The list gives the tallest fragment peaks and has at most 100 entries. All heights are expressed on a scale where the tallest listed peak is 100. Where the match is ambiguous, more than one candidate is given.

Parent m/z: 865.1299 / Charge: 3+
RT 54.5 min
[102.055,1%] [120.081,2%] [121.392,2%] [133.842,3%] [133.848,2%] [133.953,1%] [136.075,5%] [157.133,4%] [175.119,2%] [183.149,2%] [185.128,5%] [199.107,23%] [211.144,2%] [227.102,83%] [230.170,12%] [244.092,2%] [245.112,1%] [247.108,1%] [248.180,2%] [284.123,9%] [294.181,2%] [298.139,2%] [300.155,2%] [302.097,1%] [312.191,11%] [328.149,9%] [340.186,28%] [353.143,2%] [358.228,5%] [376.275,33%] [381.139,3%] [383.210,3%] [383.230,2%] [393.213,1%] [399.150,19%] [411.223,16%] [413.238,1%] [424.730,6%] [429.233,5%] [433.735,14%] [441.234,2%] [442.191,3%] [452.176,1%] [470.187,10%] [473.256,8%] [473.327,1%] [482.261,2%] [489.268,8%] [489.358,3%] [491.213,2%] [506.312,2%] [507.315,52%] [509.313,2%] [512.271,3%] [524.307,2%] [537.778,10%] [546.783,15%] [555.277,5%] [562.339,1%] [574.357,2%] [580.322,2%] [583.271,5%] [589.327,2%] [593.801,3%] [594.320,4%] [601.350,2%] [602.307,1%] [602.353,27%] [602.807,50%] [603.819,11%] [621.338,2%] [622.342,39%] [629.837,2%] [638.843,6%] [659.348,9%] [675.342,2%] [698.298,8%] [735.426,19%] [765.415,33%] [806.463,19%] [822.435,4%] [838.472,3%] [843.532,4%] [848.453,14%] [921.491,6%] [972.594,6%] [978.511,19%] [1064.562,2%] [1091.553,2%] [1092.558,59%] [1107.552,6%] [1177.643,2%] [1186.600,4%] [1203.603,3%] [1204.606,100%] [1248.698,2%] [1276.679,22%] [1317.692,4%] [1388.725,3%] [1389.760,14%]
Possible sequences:
#1 (tmt)-QMIYTPEIALPEGDALDMK(tmt): 99%
Modifications: a TMT 6/10/11-plex tag on the N-terminus and a TMT 6/10/11-plex tag on K19
Elemental formula: C110[13C]8H191N23[15N]2O35S2
Precursor error: +3.6 ppm
Share of listed intensity explained: 80%
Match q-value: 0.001
Species: Oceanidesulfovibrio marinus
Peptide ends: one end was not made by the enzyme
What each peak is:
imm(E)	102.055
imm(Y)	136.075
internal IA-CO	157.133
internal LP-CO	183.149
internal IA	185.128
internal TP	199.107
internal LP	211.144
internal PE	227.102
intact tag	230.170
internal GDA	244.092
internal PEG	284.123
internal DAL	300.155
internal EGD	302.097
internal TPE	328.149
internal PEI	340.186
b1	358.228
y1	376.275
internal PEGD	399.150
internal PEIA	411.223
internal TPEI	441.234
internal PEGDA	470.187
b2	489.268
internal YTPE	491.213
y2	507.315
internal PEIAL	524.307
a3	574.357
internal PEGDAL	583.271
y9-H2O²⁺	593.801
b3	602.353
y9²⁺	602.807
y3	622.342
y10²⁺	659.348
y4	735.426
b4	765.415
y5	806.463
b5-H2O	848.453
y6	921.491
y7	978.511
a7	1064.562
b7	1092.558
y8	1107.552
y9-H2O	1186.600
y9	1204.606
b9	1276.679
y10	1317.692
y11	1388.725
b10	1389.760

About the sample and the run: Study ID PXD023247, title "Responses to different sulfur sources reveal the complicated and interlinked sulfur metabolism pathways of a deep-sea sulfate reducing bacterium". This sample is of Oceanidesulfovibrio marinus origin. Recorded for this sample: run type: fraction series; strain: CS1; material: cells. The sample was digested using trypsin. Note that the data were acquired on Q Exactive Plus with HCD fragmentation.